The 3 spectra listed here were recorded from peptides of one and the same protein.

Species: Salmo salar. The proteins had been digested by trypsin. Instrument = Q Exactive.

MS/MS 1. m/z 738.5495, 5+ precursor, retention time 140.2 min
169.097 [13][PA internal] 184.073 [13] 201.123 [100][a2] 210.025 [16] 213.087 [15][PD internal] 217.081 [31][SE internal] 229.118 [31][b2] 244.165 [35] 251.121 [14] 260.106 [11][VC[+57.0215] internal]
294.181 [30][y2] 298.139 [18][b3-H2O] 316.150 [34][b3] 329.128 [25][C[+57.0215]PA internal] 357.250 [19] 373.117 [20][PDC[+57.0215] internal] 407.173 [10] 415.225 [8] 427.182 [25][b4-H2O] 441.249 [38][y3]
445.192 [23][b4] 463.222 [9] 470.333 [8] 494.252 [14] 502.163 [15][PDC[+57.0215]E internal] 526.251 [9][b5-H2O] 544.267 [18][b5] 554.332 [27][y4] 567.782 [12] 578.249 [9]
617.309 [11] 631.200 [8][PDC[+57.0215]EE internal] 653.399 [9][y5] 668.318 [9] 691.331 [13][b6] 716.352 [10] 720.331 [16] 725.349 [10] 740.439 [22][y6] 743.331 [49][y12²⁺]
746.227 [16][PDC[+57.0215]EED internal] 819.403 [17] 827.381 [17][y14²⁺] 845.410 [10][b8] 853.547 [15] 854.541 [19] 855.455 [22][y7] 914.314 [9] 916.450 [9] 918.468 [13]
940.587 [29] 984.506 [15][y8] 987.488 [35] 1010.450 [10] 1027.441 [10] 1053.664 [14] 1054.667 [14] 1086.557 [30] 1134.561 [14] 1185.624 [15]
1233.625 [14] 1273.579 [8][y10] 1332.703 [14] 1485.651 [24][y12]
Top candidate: DISEVFPGIPDHLDAAVVC[+57.0215]PAPDC[+57.0215]EEDSVIFFK (firm)

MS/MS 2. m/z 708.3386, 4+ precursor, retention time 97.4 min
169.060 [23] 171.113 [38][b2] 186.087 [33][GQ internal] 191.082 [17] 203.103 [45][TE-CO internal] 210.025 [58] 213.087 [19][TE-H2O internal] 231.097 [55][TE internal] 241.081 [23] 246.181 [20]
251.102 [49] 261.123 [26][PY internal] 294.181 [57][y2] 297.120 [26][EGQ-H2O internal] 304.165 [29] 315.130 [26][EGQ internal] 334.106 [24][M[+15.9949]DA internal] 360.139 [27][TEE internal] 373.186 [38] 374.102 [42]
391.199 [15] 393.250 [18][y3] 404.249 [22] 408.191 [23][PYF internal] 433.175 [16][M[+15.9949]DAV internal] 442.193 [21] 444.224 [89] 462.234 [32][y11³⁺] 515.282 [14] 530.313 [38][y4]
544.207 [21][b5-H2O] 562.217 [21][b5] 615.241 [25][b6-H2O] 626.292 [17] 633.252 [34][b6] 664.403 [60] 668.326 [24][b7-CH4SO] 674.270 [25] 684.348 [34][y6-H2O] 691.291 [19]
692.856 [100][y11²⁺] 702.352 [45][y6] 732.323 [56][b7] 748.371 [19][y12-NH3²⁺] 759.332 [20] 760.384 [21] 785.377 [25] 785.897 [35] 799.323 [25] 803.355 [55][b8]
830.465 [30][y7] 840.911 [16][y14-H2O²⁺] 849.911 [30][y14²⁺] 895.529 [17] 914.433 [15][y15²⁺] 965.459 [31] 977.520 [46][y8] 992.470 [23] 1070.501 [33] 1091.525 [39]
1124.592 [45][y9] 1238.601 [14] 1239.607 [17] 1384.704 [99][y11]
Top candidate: GLEM[+15.9949]DAVAVTEEGQPYFFKGDHVFK (firm)

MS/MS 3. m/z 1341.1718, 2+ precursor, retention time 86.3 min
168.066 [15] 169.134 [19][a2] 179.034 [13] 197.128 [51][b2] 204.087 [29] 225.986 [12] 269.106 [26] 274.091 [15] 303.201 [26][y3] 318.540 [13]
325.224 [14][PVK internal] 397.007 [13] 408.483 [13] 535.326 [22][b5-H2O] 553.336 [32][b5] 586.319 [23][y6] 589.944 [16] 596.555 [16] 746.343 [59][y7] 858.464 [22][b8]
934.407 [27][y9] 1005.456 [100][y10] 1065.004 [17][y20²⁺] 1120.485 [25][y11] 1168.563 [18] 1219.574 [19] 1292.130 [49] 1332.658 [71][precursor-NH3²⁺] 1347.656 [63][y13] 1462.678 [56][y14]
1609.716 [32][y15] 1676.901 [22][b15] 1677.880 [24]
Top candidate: VPVKEGTFTLFDKVDAGMC[+57.0215]GPEGVK (firm)

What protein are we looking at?
Hemopexin (hpxa, A0A1S3PQV6).

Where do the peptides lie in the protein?
GLEMDAVAVTEEGQPYFFKGDHVFK (54-78), DISEVFPGIPDHLDAAVVCPAPDCEEDSVIFFK (144-176), VPVKEGTFTLFDKVDAGMCGPEGVK (387-411).

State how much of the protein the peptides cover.
Residue count: 83 covered of 448 total (19%).